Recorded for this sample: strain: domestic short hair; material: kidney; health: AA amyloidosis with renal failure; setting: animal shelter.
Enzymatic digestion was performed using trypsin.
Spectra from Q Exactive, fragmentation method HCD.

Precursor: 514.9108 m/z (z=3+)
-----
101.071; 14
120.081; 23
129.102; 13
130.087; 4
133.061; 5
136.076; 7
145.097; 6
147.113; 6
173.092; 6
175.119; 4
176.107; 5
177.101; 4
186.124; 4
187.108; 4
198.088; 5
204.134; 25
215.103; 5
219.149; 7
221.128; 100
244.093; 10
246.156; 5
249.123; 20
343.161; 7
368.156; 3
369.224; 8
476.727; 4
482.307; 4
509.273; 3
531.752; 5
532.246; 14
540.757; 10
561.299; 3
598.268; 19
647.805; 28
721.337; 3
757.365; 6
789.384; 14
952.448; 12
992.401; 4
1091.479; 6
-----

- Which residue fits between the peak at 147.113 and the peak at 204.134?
  A residue mass of 57.021, that of glycine (G), matches the observed gap of 57.021.

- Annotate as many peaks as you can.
  101.071 imm Q | 120.081 imm F | 129.102 y1-H2O | 130.087 y1-NH3 | 136.076 imm Y | 147.113 y1 | 186.124 y2-H2O | 187.108 y2-NH3 | 204.134 y2 | 215.103 int(VD) | 221.128 a2 | 244.093 int(DQ) | 249.123 b2 | 343.161 int(VDQ) | 476.727 y8²⁺ | 531.752 y9-H2O²⁺ | 532.246 y9-NH3²⁺ | 540.757 y9²⁺ | 598.268 y10²⁺ | 647.805 y11²⁺ | 721.337 y12²⁺ | 789.384 y7 | 952.448 y8

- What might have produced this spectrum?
  TFVDQYGQREDGK - 99%

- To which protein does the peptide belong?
  Calbindin (CALB1, A0ABI7YP69), residues 70 to 82.